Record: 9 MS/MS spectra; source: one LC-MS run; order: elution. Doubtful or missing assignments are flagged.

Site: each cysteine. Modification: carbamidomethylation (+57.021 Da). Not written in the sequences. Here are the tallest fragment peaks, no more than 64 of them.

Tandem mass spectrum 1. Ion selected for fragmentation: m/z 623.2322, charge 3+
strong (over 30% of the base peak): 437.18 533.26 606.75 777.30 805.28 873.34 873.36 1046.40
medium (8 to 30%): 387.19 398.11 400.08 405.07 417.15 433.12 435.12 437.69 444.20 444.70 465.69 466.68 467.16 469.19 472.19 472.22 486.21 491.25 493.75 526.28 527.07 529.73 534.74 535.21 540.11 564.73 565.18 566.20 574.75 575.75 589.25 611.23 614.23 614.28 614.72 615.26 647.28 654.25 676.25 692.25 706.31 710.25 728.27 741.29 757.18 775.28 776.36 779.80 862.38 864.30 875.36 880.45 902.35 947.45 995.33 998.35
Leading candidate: MGGGGAM[Oxidation]NMGDPY[Phospho]GSGGQK
Reliability: unlikely
Could also be: MGGGGAMNM[Oxidation]GDPY[Phospho]GSGGQK (unlikely); M[Oxidation]GGGGAMNMGDPY[Phospho]GSGGQK (unlikely)
Localization is not certain.
Precursor neutral mass: 1866.675 Da
Identified fragments, taking the likeliest candidate:
437.18 y8++
805.28 b9-H2O
533.26 y6
710.25 y13-H2O++
692.25 b8
995.33 b11
398.11 internal-PY[Phospho]G

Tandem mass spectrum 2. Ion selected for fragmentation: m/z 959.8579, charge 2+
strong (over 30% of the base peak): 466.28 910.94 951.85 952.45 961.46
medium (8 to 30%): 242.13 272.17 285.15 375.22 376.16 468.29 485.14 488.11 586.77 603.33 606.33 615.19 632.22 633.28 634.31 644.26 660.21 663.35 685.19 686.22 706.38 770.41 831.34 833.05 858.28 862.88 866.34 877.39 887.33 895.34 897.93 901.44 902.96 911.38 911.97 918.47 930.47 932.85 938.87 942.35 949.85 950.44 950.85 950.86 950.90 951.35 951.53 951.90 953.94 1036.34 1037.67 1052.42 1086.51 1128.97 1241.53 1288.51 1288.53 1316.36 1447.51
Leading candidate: S[Phospho]TAYEDY[Phospho]YYHPPPR
Reliability: possible
Could also be: STAY[Phospho]EDY[Phospho]YYHPPPR (unlikely); S[Phospho]TAY[Phospho]EDYYYHPPPR (unlikely)
Localization is not certain.
Precursor neutral mass: 1917.701 Da
Identified fragments, taking the likeliest candidate:
466.28 y4
951.85 parent-NH3++ isotope
951.35 parent-NH3++
644.26 y9++
950.85 parent-H2O++
272.17 y2
603.33 y5
1316.36 b9
485.14 b4-H2O

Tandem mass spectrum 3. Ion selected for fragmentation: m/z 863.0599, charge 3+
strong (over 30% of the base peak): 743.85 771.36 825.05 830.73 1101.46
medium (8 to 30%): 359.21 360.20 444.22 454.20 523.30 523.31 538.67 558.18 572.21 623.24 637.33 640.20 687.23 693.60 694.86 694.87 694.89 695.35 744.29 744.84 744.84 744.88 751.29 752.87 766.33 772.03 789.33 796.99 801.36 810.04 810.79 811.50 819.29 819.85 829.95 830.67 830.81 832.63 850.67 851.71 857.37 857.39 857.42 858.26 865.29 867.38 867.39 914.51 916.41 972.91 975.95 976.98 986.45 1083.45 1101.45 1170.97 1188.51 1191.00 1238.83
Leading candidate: NPNQSSQVMDPPTARPTEPES[Phospho]PK
Reliability: likely
Could also be: NPNQSSQVMDPPTARPT[Phospho]EPESPK (unlikely)
Localization is not certain.
Precursor neutral mass: 2586.158 Da
Identified fragments, taking the likeliest candidate:
743.85 y13++
1101.46 b10
801.36 y14++
857.37 parent-NH3+++
454.20 b4
1188.51 y21++
694.86 y13-H3PO4++
1083.45 b10-H2O
975.95 b18++
916.41 y16++
523.30 internal-PPTAR
986.45 b9

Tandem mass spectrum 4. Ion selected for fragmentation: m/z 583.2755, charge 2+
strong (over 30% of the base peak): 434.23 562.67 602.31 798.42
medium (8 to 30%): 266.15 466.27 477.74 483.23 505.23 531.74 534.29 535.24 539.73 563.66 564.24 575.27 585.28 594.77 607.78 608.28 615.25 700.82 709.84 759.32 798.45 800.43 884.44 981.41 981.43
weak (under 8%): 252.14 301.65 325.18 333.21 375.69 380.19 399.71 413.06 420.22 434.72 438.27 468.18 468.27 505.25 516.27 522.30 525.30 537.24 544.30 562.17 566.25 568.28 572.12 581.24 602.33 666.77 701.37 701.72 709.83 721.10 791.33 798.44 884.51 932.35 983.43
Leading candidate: LSS[Phospho]PVPAVCR
Reliability: probable
Could also be: LS[Phospho]SPVPAVCR (unlikely)
Localization is not certain.
Chemical formula: C46H81N14O17PS
Calculated monoisotopic mass: 1164.5362 Da
Mass error: +0.2 ppm
Cleavages seen: 4 of 9
Precursor neutral mass: 1164.536 Da
Residues whose order the peaks leave open: L1-S3, A7-R10
Identified fragments, taking the likeliest candidate:
602.31 y5
798.42 y7
434.23 y8-H3PO4++
564.24 b5
585.28 y5-NH3
477.74 y9-H3PO4++
534.29 parent-H3PO4++
466.27 b5-H3PO4
505.25 y4
301.65 y5++
701.37 y6
399.71 y7++

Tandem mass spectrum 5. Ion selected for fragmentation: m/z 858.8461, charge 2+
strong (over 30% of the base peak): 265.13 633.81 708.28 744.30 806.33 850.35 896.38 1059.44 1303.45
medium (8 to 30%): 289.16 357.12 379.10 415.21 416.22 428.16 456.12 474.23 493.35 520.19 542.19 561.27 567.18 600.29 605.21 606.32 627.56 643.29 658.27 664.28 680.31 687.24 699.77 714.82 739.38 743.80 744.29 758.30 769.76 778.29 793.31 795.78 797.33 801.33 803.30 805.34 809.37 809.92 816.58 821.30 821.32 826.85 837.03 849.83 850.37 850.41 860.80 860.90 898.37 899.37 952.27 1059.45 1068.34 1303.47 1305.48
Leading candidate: TEALY[Phospho]YTDDTAM[Oxidation]AR
Reliability: probable
Chemical formula: C69H106N17O30PS
Calculated monoisotopic mass: 1715.6750 Da
Mass error: +1.6 ppm
Cleavages seen: 6 of 13
Precursor neutral mass: 1715.678 Da
Residues whose order the peaks leave open: T1-E2, T7-D8, D9-R14
Identified fragments:
896.38 y8
850.35 parent-NH3++
708.28 y11++
1059.44 y9
826.85 parent-CH4SO++
849.83 parent-H2O++
680.31 y6
699.77 y11-NH3++
803.30 b6-H2O
415.21 b4
743.80 y12++
778.29 y7-NH3
793.31 a6
821.30 b6

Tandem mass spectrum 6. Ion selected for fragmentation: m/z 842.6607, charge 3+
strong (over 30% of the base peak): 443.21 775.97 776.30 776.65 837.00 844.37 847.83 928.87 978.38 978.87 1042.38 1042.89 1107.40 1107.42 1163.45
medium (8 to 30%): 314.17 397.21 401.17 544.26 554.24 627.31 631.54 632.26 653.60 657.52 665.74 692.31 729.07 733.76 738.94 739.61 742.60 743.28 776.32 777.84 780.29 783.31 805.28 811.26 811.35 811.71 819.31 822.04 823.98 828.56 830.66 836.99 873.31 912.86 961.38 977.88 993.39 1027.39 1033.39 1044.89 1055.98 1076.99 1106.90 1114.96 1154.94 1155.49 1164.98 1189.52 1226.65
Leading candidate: AELEEMEEVHPS[Phospho]DEEEEDATK
Reliability: probable
Chemical formula: C99H153N24O49PS
Calculated monoisotopic mass: 2524.9677 Da
Mass error: -2.9 ppm
Cleavages seen: 8 of 20
Precursor neutral mass: 2524.960 Da
Residues whose order the peaks leave open: A1-E2, M6-E7, H10-E15, E16-K21
Identified fragments:
1163.45 y19++
1042.38 y17++
978.38 y16++ isotope
847.83 y14++
443.21 b4
928.87 y16-H3PO4++
1107.40 y18++ isotope
977.88 y16++
1033.39 y17-H2O++
836.99 parent-NH3+++
1154.94 y19-NH3++
733.76 y12++
1106.90 y18++
961.38 b8
692.31 y6
554.24 b5-H2O
993.39 y17-H3PO4++
783.31 y13++
314.17 b3

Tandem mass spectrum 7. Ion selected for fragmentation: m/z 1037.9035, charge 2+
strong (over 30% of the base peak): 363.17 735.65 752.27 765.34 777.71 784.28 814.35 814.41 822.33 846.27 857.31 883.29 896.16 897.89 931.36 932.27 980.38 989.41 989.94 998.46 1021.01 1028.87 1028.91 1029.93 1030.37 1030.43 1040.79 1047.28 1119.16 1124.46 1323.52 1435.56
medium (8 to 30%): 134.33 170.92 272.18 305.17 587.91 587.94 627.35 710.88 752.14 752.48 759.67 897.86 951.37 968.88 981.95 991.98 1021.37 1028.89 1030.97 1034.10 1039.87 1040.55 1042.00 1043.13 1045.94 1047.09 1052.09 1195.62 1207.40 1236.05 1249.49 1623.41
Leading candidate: DVFFY[Phospho]QADDEHY[Phospho]IPR
Reliability: probable
Chemical formula: C89H121N21O33P2
Calculated monoisotopic mass: 2073.7911 Da
Mass error: +0.7 ppm
Cleavages seen: 6 of 14
Precursor neutral mass: 2073.792 Da
Residues whose order the peaks leave open: V2-F3, F4-Y5, Q6-A7, D8-E10, H11-I13, P14-R15
Identified fragments:
752.27 b5
1028.91 parent-H2O++
980.38 y14++
857.31 y12++
1323.52 y10
765.34 y5
1124.46 y8
272.18 y2
951.37 b7

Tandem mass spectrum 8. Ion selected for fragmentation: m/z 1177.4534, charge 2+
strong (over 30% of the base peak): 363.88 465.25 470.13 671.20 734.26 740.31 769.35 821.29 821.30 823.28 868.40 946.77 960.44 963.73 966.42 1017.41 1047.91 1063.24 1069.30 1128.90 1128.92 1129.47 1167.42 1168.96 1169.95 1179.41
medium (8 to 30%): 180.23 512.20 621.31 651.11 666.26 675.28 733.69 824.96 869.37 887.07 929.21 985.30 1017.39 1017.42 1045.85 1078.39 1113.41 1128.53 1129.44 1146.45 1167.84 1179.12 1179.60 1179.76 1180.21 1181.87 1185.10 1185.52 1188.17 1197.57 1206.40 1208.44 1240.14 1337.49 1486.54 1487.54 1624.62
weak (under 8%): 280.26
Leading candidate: GFFICDQPY[Phospho]EPVSPY[Phospho]SCK
Reliability: probable
Chemical formula: C100H142N22O36P2S2
Calculated monoisotopic mass: 2352.8874 Da
Mass error: +2.1 ppm
Cleavages seen: 7 of 17
Precursor neutral mass: 2352.892 Da
Residues whose order the peaks leave open: G1-I4, C5-D6, P8-Y9, P11-V12, P14-K18
Identified fragments:
821.29 y6
734.26 y5
465.25 b4
740.31 b6
1017.41 y8
1168.96 parent-NH3++
1208.44 b9
1129.44 y9-NH3
1487.54 y11 isotope
1146.45 y9
1337.49 b10
1486.54 y11

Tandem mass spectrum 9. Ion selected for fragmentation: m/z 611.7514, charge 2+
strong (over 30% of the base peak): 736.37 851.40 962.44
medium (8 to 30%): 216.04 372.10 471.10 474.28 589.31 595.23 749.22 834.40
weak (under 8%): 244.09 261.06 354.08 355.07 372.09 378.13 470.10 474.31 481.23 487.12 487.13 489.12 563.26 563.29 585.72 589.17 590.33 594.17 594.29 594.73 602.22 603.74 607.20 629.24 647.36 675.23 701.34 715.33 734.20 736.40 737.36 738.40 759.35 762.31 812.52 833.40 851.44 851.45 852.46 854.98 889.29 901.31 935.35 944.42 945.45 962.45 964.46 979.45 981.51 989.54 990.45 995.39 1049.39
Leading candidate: Y[Phospho]QDFDWLR
Reliability: confident
Chemical formula: C54H72N13O18P
Calculated monoisotopic mass: 1221.4856 Da
Mass error: +2.2 ppm
Cleavages seen: 5 of 7
Precursor neutral mass: 1221.488 Da
Residues whose order the peaks leave open: W6-R8
Identified fragments:
851.40 y6
736.37 y5
962.44 y7-NH3
474.28 y3
589.31 y4
749.22 b5
216.04 a1
355.07 b2-NH3
470.10 b3-NH3
372.09 b2
481.23 y7-H2O++
354.08 b2-H2O
833.40 y6-H2O
487.12 b3
979.45 y7
378.13 internal-DFD

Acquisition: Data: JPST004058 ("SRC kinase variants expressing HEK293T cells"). Material from Homo sapiens was analysed. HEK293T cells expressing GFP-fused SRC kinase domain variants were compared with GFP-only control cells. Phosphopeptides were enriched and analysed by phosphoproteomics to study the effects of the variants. The digest was prepared with trypsin.